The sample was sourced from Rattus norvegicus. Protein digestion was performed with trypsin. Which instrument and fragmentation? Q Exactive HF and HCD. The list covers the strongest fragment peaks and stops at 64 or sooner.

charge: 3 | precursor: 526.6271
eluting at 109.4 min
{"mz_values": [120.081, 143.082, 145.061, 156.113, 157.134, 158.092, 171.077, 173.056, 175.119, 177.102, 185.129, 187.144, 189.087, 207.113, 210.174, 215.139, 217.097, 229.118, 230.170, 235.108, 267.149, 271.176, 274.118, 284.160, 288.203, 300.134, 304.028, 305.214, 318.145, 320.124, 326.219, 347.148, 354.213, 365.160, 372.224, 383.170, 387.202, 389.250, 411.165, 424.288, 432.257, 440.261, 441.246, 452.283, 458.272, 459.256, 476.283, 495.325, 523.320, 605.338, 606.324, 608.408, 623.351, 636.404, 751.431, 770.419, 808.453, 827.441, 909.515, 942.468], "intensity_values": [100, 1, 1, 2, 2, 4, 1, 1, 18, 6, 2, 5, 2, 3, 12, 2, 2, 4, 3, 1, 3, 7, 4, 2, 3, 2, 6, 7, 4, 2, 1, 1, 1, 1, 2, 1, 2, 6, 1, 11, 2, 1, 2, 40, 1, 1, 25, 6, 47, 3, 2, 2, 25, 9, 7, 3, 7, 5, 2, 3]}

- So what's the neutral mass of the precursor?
  1576.859 Da, from (m/z − 1.00728) × 3.

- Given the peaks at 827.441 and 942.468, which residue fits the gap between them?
  It works out to 115.027, which fits aspartate (D) (residue mass 115.027).

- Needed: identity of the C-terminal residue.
  Residue: arginine (R).

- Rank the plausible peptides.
  [+304.2071]-FALDGFFSTIR (99%)

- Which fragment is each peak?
  immonium F (120.08); int DG-28 (145.06); int AL-28 (157.13); y1-17 (158.09); int ST-18 (171.08); int DG (173.06); y1 (175.12); int AL (185.13); int TI-28 (187.14); int ST (189.09); int FS-28 (207.11); int TI (215.14); int FS-18 (217.10); int LD (229.12); int FS (235.11); y2-17 (271.18); y2 (288.20); tag ion (305.21); int DGF (320.12); y3-17 (372.22); y3 (389.25); a1 (424.29); b1 (452.28); y4-18 (458.27); y4-17 (459.26); y4 (476.28); a2 (495.33); b2 (523.32); y5-18 (605.34); y5-17 (606.32); a3 (608.41); y5 (623.35); b3 (636.40); b4 (751.43); y6 (770.42); b5 (808.45); y7 (827.44); y8 (942.47)

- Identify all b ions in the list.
  b1, b2, b3, b4 and b5.

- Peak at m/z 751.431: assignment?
  The annotation at m/z 751.431 is b4, which stands for the first 4 residues (FALD), charge 1+.